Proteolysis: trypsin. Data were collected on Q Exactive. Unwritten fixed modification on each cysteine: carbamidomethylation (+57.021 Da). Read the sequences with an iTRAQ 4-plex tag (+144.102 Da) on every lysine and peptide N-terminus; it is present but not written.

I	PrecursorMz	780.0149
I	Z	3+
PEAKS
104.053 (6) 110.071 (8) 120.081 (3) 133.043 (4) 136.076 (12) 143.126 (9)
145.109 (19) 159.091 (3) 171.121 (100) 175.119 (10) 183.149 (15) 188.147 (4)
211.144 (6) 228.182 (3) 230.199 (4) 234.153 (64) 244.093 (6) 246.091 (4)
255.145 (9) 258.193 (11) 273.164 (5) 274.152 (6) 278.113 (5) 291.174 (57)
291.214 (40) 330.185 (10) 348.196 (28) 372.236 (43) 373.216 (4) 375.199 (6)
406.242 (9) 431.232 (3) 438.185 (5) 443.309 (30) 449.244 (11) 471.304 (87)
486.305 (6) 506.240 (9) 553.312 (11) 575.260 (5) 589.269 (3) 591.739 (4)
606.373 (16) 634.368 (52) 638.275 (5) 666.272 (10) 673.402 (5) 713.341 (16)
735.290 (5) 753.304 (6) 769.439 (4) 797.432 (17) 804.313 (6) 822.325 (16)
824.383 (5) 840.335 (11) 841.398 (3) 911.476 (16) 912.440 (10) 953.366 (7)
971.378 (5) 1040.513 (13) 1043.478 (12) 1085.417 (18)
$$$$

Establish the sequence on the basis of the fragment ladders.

The precursor's neutral mass is 2337.023 Da, given m/z 780.0149 and charge 3+.

y ions in order from the C-terminus, measured from water plus a proton (19.018):
y1 291.214: +272.196 = K(+144.10)
y2 406.242: +115.028 = D
y3 553.312: +147.070 = F
y4 713.341: +160.029 = C(+57.02)
y5 841.398: +128.057 = Q
y6 912.440: +71.042 = A
y7 1043.478: +131.038 = M
End of the y ladder to MH+: 1294.55 = an unassigned stretch

b series from the N-terminal end, starting value H+ (1.007):
b1 274.152: +273.145 = E with the terminal +144.10
b2 375.199: +101.047 = T
b3 506.240: +131.041 = M
b4 666.272: +160.032 = C(+57.02)
b5 753.304: +87.032 = S
b6 840.335: +87.031 = S
b7 971.378: +131.043 = M
b8 1085.417: +114.039 = N

The complement of y 1043.478 lies 210.14 from b 1085.417: a gap that fits L/I + P (order open)

These steps get as far as ETMCSSMN<210.14>MAQCFDK, leaving the gaps open.

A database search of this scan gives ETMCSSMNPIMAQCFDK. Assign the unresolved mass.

PI weighs 210.137, for the gap of 210.14.
Peptide mass: 2337.018 Da (calculated).

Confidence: 99%
Peak annotations: [(104.053, "imm M"), (120.081, "imm F"), (133.043, "imm C(cam)"), (145.109, "intact tag"), (274.152, "b(1)"), (291.214, "y(1)"), (375.199, "b(2)"), (406.242, "y(2)"), (506.240, "b(3)"), (553.312, "y(3)"), (638.275, "a(4)"), (666.272, "b(4)"), (713.341, "y(4)"), (735.290, "b(5)-H2O"), (753.304, "b(5)"), (822.325, "b(6)-H2O"), (840.335, "b(6)"), (841.398, "y(5)"), (912.440, "y(6)"), (953.366, "b(7)-H2O"), (971.378, "b(7)"), (1043.478, "y(7)"), (1085.417, "b(8)")]